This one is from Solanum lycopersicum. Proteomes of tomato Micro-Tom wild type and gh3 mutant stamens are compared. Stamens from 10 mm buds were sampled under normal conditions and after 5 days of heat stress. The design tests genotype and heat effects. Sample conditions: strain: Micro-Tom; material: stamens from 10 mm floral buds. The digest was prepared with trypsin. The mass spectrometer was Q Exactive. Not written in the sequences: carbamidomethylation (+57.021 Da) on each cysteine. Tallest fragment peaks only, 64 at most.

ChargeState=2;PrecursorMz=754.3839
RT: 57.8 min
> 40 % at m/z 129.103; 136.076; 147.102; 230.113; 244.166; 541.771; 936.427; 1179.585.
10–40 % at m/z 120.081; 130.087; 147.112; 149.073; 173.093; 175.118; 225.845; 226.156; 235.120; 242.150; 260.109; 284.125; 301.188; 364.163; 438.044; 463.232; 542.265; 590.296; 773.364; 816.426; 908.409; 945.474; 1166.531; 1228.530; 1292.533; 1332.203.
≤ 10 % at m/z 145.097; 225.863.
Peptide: TAGVPHEVYFYPK (prob. 0.99)
Modified residues: none | Elemental formula: C73H102N16O19 | Monoisotopic mass: 1506.7507 Da | Precursor mass error: +1.7 ppm | Intensity explained: 68% | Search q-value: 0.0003 | From protein: Dienelactone hydrolase domain-containing protein (A0A3Q7GH68) | Protein positions: 59-71 | Taxon: Solanum lycopersicum | Order not fixed by the main ion series: T1-A2, V8-Y11
Assignments: Imm-F at 120.081, y1-18 at 129.103, y1-17 at 130.087, Imm-Y at 136.076, a2 at 145.097, y1 at 147.112, b2 at 173.093, y2-18 at 226.156, b3 at 230.113, int. PH at 235.120, y2 at 244.166, int. PHE at 364.163, int. VPHE at 463.232, y8(2+) at 541.771, b10-18(2+) at 542.265, y9(2+) at 590.296, int. PHEVYF at 773.364, y6 at 816.426, y7 at 945.474, y9 at 1179.585